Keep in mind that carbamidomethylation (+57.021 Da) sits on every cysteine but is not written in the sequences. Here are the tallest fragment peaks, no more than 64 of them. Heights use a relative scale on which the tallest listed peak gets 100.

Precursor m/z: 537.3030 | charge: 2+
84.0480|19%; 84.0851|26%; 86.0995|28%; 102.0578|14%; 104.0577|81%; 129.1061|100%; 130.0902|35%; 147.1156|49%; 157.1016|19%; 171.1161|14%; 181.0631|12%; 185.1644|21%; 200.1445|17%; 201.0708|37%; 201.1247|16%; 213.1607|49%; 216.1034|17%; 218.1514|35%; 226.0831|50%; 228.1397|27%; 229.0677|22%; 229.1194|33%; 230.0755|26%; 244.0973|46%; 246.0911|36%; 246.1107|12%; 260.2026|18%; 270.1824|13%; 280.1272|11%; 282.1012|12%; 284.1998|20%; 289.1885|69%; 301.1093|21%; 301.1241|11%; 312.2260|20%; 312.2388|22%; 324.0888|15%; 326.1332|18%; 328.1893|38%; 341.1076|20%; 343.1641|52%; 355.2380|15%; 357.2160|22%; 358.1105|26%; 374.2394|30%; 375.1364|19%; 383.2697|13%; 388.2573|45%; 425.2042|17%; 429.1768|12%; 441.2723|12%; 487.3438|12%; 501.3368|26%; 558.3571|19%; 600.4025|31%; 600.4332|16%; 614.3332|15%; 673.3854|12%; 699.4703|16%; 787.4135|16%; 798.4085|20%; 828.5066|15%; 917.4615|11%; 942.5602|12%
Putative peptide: MNEVVIVAAK
Chance of being right: 99%
Alternatives: -
Elemental formula: C47H84N12O14S; Precursor error: -3.4 ppm; Order not fixed by the main ion series: none
Fragment annotation:
84.0480|19% "?"; 84.0851|26% "?"; 86.0995|28% "?"; 102.0578|14% "?"; 104.0577|81% "?"; 129.1061|100% "?"; 130.0902|35% "?"; 147.1156|49% "y1"; 157.1016|19% "?"; 171.1161|14% "?"; 181.0631|12% "?"; 185.1644|21% "?"; 200.1445|17% "?"; 201.0708|37% "?"; 201.1247|16% "y2-NH3"; 213.1607|49% "?"; 216.1034|17% "?"; 218.1514|35% "y2"; 226.0831|50% "?"; 228.1397|27% "?"; 229.0677|22% "b2-NH3"; 229.1194|33% "?"; 230.0755|26% "?"; 244.0973|46% "?"; 246.0911|36% "b2"; 246.1107|12% "?"; 260.2026|18% "?"; 270.1824|13% "?"; 280.1272|11% "?"; 282.1012|12% "?"; 284.1998|20% "IVA internal"; 289.1885|69% "y3"; 301.1093|21% "?"; 301.1241|11% "?"; 312.2260|20% "VVI internal"; 312.2388|22% "?"; 324.0888|15% "?"; 326.1332|18% "?"; 328.1893|38% "EVV internal"; 341.1076|20% "?"; 343.1641|52% "NEV internal"; 355.2380|15% "?"; 357.2160|22% "?"; 358.1105|26% "b3-NH3"; 374.2394|30% "?"; 375.1364|19% "b3"; 383.2697|13% "?"; 388.2573|45% "y4"; 425.2042|17% "?"; 429.1768|12% "?"; 441.2723|12% "EVVI internal"; 487.3438|12% "?"; 501.3368|26% "y5"; 558.3571|19% "?"; 600.4025|31% "y6"; 600.4332|16% "?"; 614.3332|15% "?"; 673.3854|12% "?"; 699.4703|16% "y7"; 787.4135|16% "?"; 798.4085|20% "?"; 828.5066|15% "y8"; 917.4615|11% "?"; 942.5602|12% "y9"

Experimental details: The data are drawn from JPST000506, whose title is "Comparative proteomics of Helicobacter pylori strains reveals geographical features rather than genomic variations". The digest was prepared with trypsin.